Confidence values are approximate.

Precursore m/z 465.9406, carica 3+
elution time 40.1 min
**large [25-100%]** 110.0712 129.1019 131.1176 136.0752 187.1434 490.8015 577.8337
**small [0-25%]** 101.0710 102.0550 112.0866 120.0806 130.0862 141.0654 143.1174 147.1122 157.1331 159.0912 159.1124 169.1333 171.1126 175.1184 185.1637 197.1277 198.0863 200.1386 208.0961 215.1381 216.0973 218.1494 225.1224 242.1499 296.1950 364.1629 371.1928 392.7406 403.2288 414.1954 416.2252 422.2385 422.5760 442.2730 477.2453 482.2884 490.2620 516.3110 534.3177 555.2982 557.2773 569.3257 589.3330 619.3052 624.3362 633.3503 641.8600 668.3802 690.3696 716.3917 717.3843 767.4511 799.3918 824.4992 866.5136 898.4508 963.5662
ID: LQSSPVVIRPGSR [0.99]
Modifications: none
Monoisotopic mass: 1394.7994 Da
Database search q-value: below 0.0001
Precursor neutral mass: 1394.800 Da
Stretches of unproven order: S4-P5, V7-I8, P10-S12
Peak identities:
- 101.07: imm. Q
- 112.09: imm. R-NH3
- 175.12: y1
- 225.12: b2-NH3
- 242.15: b2
- 296.20: int(PVV)
- 371.19: int(SSPV)
- 392.74: y7++
- 416.23: y4
- 442.27: y8++
- 482.29: b9-NH3++
- 490.80: b9++
- 534.32: y10++
- 555.30: y5-NH3
- 569.33: y11-NH3++
- 577.83: y11++
- 633.35: y12-NH3++
- 641.86: y12++
- 668.38: y6-NH3
- 767.45: y7-NH3
- 824.50: b8
- 866.51: y8-NH3
- 963.57: b9-NH3

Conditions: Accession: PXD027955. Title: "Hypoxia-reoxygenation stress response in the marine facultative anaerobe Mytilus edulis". organism=Mytilus edulis. Conditions of this sample: material: digestive gland mitochondria; extract: phosphoprotein enrichment; treatment: hypoxia-reoxygenation (10 min anoxia, 15 min reoxygenation). For digestion, trypsin was used. Recorded on Q Exactive.